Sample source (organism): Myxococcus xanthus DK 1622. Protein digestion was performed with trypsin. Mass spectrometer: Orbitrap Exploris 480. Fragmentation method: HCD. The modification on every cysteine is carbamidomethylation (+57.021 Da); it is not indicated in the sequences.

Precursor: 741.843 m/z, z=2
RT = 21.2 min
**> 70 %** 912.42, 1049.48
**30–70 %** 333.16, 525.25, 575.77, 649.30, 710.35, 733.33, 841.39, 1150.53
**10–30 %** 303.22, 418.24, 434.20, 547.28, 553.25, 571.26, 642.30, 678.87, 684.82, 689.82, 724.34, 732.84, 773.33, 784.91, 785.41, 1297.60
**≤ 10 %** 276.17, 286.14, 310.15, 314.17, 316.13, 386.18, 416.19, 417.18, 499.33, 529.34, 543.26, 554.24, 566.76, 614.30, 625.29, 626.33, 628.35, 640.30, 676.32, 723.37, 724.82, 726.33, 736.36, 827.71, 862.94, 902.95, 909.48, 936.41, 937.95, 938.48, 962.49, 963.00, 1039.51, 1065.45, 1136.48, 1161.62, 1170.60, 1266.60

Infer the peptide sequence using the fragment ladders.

Precursor m/z 741.843 at 2+ works out to 1481.671 Da neutral mass.

Reading from the C-terminal end, the y series starts at water plus a proton (19.018):
y2 276.17: +257.15 = tentatively E + K, or R + T, order unknown
y4 418.24: +142.07 = perhaps A + A
y5 547.28: +129.04 = E
y6 710.35: +163.07 = Y
y7 841.39: +131.04 = M
y8 912.42: +71.03 = A
y9 1049.48: +137.06 = H
y10 1150.53: +101.05 = T
y11 1297.60: +147.07 = F
Spacing between the final y ion and MH+: 185.08 = tentatively A + N, or G + Q, order unknown

b series, N-terminal residue first, counted from a proton (1.007):
b? 333.16: +332.15 = an unassigned stretch
b? 434.20: +101.04 = T
b? 571.26: +137.06 = H
b? 642.30: +71.04 = A
b? 773.33: +131.03 = M
b? 936.41: +163.08 = Y
b? 1065.45: +129.04 = E
b? 1136.48: +71.03 = A
End of the b ladder to MH+ - H2O: 328.19 = an unassigned stretch

The complement of y 276.17 lies 71.04 from b 1136.48: A

These singly charged ions give only part of the sequence: [185.08]FTHAMYEAA[257.15].

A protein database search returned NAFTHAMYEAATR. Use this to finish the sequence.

185.08 Da is NA, whose residues add up to 185.080.
257.15 Da is TR, whose residues add up to 257.149.
Total: 1481.672 Da calculated, 1481.671 Da from the precursor.

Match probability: 99%
Peaks accounted for: 276.17 is y2 | 310.15 is internal THA | 316.13 is b3-NH3 | 333.16 is b3 | 386.18 is internal FTH | 416.19 is b4-H2O | 418.24 is y4 | 434.20 is b4 | 525.25 is y9++ | 543.26 is a5 | 547.28 is y5 | 553.25 is b5-H2O | 554.24 is b5-NH3 | 566.76 is y10-H2O++ | 571.26 is b5 | 575.77 is y10++ | 614.30 is a6 | 640.30 is y11-H2O++ | 642.30 is b6 | 649.30 is y11++ | 684.82 is y12++ | 710.35 is y6 | 732.84 is p-H2O++ | 733.33 is p-NH3++ | 773.33 is b7 | 841.39 is y7 | 912.42 is y8 | 936.41 is b8 | 1049.48 is y9 | 1065.45 is b9 | 1136.48 is b10 | 1150.53 is y10 | 1297.60 is y11